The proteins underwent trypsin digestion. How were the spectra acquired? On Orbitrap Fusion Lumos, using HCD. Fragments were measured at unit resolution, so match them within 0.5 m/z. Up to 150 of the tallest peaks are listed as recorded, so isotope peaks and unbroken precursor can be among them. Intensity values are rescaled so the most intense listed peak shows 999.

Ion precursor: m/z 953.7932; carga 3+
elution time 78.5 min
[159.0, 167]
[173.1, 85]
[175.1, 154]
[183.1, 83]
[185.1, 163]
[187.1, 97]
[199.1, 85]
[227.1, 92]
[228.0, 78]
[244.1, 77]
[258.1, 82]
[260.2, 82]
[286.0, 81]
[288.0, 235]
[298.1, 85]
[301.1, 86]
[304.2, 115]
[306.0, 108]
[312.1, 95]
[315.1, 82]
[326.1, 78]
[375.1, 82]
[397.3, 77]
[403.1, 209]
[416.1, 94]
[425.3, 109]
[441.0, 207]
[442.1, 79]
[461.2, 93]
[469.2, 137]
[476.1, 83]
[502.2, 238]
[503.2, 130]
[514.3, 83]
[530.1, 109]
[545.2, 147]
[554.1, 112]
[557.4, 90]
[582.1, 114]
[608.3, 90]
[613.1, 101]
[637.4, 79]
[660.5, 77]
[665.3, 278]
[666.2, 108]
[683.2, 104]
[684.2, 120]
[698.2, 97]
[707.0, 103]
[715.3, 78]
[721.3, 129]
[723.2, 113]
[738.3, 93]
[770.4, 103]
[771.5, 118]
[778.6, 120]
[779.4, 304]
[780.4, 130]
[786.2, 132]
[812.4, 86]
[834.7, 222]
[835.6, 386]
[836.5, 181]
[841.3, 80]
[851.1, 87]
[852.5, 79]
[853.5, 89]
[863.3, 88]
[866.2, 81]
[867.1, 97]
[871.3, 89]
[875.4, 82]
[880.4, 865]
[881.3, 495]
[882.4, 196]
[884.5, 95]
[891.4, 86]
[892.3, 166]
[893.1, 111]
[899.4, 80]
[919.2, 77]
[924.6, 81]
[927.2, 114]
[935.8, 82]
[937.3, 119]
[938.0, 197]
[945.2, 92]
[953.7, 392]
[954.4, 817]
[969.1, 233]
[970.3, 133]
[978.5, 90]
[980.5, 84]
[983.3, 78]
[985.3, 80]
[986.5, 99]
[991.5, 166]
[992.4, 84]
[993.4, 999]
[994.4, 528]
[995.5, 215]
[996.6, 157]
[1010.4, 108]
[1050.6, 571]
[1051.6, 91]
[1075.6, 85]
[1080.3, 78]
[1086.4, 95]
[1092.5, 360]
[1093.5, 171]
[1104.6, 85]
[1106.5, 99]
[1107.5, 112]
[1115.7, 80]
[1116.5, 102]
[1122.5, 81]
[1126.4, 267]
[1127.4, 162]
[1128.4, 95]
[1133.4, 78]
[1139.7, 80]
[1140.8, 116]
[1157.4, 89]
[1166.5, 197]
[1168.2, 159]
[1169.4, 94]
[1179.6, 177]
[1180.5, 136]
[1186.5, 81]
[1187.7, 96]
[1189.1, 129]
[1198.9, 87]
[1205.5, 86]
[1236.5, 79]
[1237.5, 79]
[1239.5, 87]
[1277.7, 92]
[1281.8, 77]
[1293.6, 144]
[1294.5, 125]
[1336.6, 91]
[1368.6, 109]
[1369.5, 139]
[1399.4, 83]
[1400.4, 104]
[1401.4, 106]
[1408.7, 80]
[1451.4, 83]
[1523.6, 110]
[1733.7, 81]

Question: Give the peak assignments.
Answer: 159.0: imm W, 175.1: y1, 286.0: y2-18, 304.2: y2, 306.0: b3, 403.1: y3, 502.2: y4, 554.1: a5, 582.1: b5, 665.3: y5, 666.2: y5 iso1, 683.2: b6, 779.4: y6, 780.4: y6 iso1, 812.4: b14^2+, 863.3: y7-17, 880.4: y7, 881.3: y7 iso1, 884.5: b16^2+, 993.4: y8, 994.4: y8 iso1, 1092.5: y9, 1093.5: y9 iso1, 1126.4: b9, 1127.4: b9 iso1, 1139.7: y20^2+, 1179.6: y10 or b21^2+, 1236.5: y11, 1277.7: y22^2+, 1293.6: y12, 1294.5: y12 iso1, 1336.6: b11, 1408.7: y13, 1523.6: y14, 1733.7: y16

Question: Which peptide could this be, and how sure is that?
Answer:
#1 DSCYLTWKEPLDDGGSVITNYVVER	99%